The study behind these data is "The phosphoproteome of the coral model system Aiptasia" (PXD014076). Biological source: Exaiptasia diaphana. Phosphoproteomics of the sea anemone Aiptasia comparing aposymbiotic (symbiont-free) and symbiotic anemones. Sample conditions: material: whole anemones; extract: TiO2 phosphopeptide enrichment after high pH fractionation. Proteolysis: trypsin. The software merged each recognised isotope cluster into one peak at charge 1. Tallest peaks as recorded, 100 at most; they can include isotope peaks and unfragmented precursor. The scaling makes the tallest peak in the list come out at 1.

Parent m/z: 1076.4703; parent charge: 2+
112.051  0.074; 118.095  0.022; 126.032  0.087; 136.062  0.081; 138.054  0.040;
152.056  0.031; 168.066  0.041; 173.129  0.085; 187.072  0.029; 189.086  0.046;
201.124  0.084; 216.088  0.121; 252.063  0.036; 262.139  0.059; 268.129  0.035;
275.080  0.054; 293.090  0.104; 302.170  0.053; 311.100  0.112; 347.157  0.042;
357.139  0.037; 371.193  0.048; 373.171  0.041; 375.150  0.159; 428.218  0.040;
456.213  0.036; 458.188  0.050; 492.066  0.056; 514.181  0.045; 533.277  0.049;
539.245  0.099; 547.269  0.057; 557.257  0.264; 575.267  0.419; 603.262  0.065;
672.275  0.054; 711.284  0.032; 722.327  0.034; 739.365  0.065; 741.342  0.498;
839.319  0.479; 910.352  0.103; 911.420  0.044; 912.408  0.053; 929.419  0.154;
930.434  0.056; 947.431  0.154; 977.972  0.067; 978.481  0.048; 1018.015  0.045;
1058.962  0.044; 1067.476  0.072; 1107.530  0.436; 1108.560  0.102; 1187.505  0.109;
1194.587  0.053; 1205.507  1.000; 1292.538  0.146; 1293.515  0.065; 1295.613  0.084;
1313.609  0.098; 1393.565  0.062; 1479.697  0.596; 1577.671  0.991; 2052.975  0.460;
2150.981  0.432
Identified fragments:
262.139: y2
839.319: y7
910.352: y8
1205.507: y11
603.262: y11++
1292.538: y12
201.124: b2
302.170: b3
575.267: b6
947.431: b10
1313.609: b14
1577.671: b16
1107.530: y11-H3PO4
1187.505: y11-H2O
371.193: b4-H2O
428.218: b5-H2O
557.257: b6-H2O
741.342: b8-H2O
929.419: b10-H2O
1295.613: b14-H2O
1479.697: b16-H3PO4
173.129: a2
547.269: a6
187.072: internal GE
189.086: internal TS
373.171: internal PSTS
375.150: internal TSGE
Match: TVTSGEPSTSPPTAPS[Phospho]PTDDK
Probability correct: 0.60
Alternatives: TVTSGEPSTSPPTAPSPT[Phospho]DDK (0.35)
Positional isomers that this scan does not fully resolve.
Protein's organism: Exaiptasia diaphana
Neutral mass: 2150.926 Da